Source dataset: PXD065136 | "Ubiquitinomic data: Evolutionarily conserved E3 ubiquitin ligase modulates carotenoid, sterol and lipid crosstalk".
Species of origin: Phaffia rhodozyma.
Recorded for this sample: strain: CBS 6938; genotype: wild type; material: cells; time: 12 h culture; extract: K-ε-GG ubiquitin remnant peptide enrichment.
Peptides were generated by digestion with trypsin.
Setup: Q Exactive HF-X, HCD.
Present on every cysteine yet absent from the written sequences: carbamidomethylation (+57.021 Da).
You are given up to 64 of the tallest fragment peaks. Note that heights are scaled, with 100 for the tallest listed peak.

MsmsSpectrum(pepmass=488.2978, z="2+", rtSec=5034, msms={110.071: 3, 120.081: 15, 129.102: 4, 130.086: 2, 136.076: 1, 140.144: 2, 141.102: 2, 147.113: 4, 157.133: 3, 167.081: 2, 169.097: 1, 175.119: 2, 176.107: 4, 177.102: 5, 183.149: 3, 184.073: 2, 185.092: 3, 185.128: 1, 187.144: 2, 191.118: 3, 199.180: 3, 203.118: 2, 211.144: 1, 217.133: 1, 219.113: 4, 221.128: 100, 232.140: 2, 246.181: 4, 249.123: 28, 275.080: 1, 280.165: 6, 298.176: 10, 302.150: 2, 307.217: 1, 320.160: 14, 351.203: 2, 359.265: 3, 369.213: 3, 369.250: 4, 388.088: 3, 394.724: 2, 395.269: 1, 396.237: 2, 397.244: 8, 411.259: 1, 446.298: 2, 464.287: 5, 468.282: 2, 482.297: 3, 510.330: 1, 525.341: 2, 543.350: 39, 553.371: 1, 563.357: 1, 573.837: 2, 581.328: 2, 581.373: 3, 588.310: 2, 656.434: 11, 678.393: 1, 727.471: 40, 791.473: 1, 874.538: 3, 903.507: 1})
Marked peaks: 147.113 [y1 +K]; 246.181 [y2 +V]; 359.265 [y3 +L]; 446.298 [y4 +S]; 543.350 [y5 +P]; 656.434 [y6 +L]; 727.471 [y7 +A]; 874.538 [y8 +F]; 249.123 [b2 +TF]; 320.160 [b3 +A]; 129.102 [y1-H2O]; 130.086 [y1-NH3]; 525.341 [y5-H2O]; 302.150 [b3-H2O]; 221.128 [a2]; 157.133 [int. AL-CO]; 167.081 [int. PS-H2O]; 183.149 [int. LP-CO]; 185.092 [int. PS]; 185.128 [int. AL]; 191.118 [int. FA-CO]; 211.144 [int. LP]; 219.113 [int. FA]; 280.165 [int. LPS-H2O]; 298.176 [int. LPS]; 369.213 [int. ALPS]; 397.244 [int. PSLV]; 411.259 [int. LPSL]; 120.081 [imm(F)]
Peptide: TFALPSLVK (prob. 99%)
PTMs: none
Monoisotopic mass: 974.5801 Da
Precursor error: +1.0 ppm
Cleavages seen: 8 of 8
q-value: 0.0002
Protein: Uroporphyrinogen decarboxylase (A0A0F7ST90)
Position in protein: 230-238
Organism: Phaffia rhodozyma
Order not shown by the fragments: none